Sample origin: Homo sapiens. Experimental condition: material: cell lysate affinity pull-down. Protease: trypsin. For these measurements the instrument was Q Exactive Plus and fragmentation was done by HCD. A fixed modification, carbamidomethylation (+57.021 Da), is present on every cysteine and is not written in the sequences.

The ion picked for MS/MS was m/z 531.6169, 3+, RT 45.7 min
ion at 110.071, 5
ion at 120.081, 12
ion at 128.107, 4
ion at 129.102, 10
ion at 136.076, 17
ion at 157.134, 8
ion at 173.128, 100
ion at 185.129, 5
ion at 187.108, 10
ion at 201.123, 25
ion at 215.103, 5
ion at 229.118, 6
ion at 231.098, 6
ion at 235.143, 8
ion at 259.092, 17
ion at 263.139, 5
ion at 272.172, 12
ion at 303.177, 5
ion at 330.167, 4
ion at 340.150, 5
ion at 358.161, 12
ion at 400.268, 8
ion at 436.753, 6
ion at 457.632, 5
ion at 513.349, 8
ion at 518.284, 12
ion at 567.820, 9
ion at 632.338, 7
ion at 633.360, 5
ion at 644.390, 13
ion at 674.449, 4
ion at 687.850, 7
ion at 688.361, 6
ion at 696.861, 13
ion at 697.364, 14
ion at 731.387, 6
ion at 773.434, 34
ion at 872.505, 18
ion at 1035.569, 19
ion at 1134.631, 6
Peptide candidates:
  TVEEVYVEMLKPR | 0.99
Modifications: none; Chemical formula: C71H117N17O22S; Monoisotopic mass: 1591.8280 Da; Mass error: +0.6 ppm; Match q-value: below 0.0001; Protein: Disks large homolog 5 (DLG5, Q8TDM6); Taxon: Homo sapiens; Observed mass: 1591.829 Da; Residues whose order the peaks leave open: T1-V2, P12-R13
Identified fragments: 272.172: y2; 400.268: y3; 513.349: y4; 644.390: y5; 773.434: y6; 872.505: y7; 436.753: y7^2; 1035.569: y8; 518.284: y8^2; 1134.631: y9; 567.820: y9^2; 632.338: y10^2; 696.861: y11^2; 201.123: b2; 330.167: b3; 687.850: y11-H2O^2; 688.361: y11-NH3^2; 173.128: a2; 229.118: int. VE; 231.098: int. EE-CO; 235.143: int. VY-CO; 259.092: int. EE; 263.139: int. VY; 340.150: int. VEE-H2O; 358.161: int. VEE; 136.076: immonium Y; 697.364: y11^2 13C